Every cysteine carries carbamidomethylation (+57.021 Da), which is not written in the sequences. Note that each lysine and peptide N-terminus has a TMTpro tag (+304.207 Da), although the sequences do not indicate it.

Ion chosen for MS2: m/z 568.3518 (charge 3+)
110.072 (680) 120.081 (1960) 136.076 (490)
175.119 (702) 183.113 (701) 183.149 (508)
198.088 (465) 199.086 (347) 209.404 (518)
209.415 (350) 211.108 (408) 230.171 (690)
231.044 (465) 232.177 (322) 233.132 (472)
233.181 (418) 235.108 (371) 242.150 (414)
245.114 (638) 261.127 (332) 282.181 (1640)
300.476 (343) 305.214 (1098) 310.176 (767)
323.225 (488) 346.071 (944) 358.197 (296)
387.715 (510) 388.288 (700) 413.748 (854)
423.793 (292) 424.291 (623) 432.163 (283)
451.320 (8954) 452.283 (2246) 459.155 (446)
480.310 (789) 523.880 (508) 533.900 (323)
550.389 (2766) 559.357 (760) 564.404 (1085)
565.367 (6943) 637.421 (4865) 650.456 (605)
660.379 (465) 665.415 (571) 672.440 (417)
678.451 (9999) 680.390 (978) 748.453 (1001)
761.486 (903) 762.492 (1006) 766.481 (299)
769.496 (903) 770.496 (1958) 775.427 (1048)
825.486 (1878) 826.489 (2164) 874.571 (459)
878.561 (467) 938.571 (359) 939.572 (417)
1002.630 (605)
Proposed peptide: FLLM(ox)LQSVK
Confidence: confident
Elemental formula: C67[13C]14H137N13[15N]4O19S
Mass error: -0.7 ppm
Explained intensity: 62%
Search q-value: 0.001
Neutral mass: 1702.034 Da
Residues the ladder does not order: none
Ions assigned:
imm F 120.081
LM(ox)-CO internal 233.132
LQ internal 242.150
LM(ox) internal 261.127
cleaved tag 305.214
a1 424.291
y1 451.320
b1 452.283
y2 550.389
b2 565.367
y3 637.421
a3 650.456
b3 678.451
y4-NH3 748.453
b4-CH4SO 761.486
b4 825.486
b5-CH4SO 874.571
y5 878.561
b5 938.571
b5 iso1 939.572
b6-CH4SO 1002.630

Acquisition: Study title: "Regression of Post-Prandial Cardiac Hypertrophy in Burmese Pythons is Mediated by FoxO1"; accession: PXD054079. Sample from Python bivittatus. Sample details: material: heart ventricle tissue; mixed: pooled feeding timepoints (TMT multiplex). Digestion protease: trypsin. MS instrument: Q Exactive HF-X. Multiply charged fragments may be listed at their singly charged m/z, since the data were charge-deconvoluted.